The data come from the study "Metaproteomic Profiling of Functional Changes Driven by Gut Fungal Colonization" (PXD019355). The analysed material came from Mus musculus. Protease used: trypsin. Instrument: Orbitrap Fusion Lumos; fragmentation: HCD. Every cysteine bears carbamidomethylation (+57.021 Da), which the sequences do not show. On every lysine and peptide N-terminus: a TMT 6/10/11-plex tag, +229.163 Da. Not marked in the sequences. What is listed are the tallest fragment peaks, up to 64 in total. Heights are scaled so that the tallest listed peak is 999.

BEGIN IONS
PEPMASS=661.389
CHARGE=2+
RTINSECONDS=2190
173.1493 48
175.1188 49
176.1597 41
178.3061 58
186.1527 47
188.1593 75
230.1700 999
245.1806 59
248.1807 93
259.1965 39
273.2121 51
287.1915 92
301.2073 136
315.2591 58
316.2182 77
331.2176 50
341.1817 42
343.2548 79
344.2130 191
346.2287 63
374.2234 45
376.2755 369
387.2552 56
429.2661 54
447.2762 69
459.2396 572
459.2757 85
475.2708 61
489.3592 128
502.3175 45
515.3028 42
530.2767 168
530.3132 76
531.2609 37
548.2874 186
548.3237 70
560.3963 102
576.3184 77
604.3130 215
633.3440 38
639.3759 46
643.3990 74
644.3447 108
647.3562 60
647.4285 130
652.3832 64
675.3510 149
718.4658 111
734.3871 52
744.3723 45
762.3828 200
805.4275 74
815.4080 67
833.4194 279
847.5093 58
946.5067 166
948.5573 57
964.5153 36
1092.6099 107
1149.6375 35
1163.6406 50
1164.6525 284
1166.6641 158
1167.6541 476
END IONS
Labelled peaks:
230.1700  cleaved tag
259.1965  a1
287.1915  b1
346.2287  a2
374.2234  b2
376.2755  y1
447.2762  a3
475.2708  b3
489.3592  y2
560.3963  y3
576.3184  a4
604.3130  b4
647.3562  a5
647.4285  y4
652.3832  precursor-H2O++
675.3510  b5
718.4658  y5
734.3871  a6
744.3723  b6-H2O
762.3828  b6
805.4275  a7
815.4080  b7-H2O
833.4194  b7
847.5093  y6
946.5067  b8
948.5573  y7
Call: GSTEASAIK, probability 99%
Bond coverage: 8 of 8; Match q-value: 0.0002; Source protein: Protein disulfide-isomerase A4 (Pdia4, P08003); Protein's organism: Mus musculus; Termini: one end was not made by the enzyme